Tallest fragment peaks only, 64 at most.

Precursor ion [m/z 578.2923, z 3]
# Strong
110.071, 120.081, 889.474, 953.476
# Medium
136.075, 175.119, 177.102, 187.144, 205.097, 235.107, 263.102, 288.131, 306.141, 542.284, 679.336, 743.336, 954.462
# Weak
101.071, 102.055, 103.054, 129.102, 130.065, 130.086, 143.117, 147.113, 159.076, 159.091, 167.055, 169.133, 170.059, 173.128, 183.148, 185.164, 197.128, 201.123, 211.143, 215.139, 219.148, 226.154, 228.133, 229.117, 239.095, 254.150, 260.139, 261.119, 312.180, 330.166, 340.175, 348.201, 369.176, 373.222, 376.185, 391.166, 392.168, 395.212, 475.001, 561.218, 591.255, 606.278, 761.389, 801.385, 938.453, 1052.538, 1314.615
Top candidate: FGTIDFVPIHYMHR (prob. 99%)
Formula: C82H117N21O19S; Theoretical neutral mass: 1731.8555 Da; Explained intensity: 67%; Bond coverage: 8 of 13; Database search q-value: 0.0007; Measured neutral mass: 1731.855 Da; Residues the ladder does not order: F1-G2, I4-F6, P8-I9, Y11-M12
Annotation: 110.07 (imm H), 120.08 (imm F), 136.08 (imm Y), 159.08 (internal GT), 169.13 (internal VP-CO), 175.12 (y1), 177.10 (a2), 183.15 (internal PI-CO), 187.14 (internal TI-CO), 197.13 (internal VP), 201.12 (internal ID-CO), 205.10 (b2), 211.14 (internal PI), 215.14 (internal TI), 229.12 (internal ID), 235.11 (internal DF-CO), 263.10 (internal DF), 288.13 (b3-H2O), 306.14 (b3), 312.18 (y2), 330.17 (internal TID), 348.20 (internal PIH), 376.19 (internal IDF), 606.28 (y4), 743.34 (y5), 953.48 (y7), 1052.54 (y8)

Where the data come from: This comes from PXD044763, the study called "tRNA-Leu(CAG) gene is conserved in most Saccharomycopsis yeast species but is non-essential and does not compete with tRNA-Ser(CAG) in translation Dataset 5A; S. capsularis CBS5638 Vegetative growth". The sample comes from Saccharomycopsis capsularis. Conditions of this sample: strain: CBS5638; material: cells; time: 3 days (vegetative growth); medium: YPD agar. The proteins underwent trypsin digestion. Which instrument? Q Exactive. These are deconvoluted peaks, so an ion of higher charge, the precursor included, can appear at its 1+ m/z.